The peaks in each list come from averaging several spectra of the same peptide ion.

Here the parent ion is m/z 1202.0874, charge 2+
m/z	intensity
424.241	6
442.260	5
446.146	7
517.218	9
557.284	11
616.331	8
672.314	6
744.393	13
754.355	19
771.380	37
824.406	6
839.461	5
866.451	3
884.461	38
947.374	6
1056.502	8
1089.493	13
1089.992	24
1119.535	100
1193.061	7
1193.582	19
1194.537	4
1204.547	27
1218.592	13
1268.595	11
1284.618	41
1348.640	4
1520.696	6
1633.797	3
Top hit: IITNDDVLGDEVPYDQQEALR 99%
Mods: none; Elemental formula: C103H163N27O39; Theoretical neutral mass: 2402.1601 Da; Intensity explained: 74%
Peak identities: 424.241 -> b4-H2O, 442.260 -> b4, 446.146 -> int TNDD, 557.284 -> b5, 616.331 -> y5, 672.314 -> b6, 744.393 -> y6, 754.355 -> b7-NH3, 771.380 -> b7, 884.461 -> b8, 1056.502 -> b10, 1119.535 -> y9, 1193.061 -> prec-H2O++, 1193.582 -> prec-NH3++, 1218.592 -> y10, 1284.618 -> b12

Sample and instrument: The specimen is from Zea mays. Fragmentation by CID.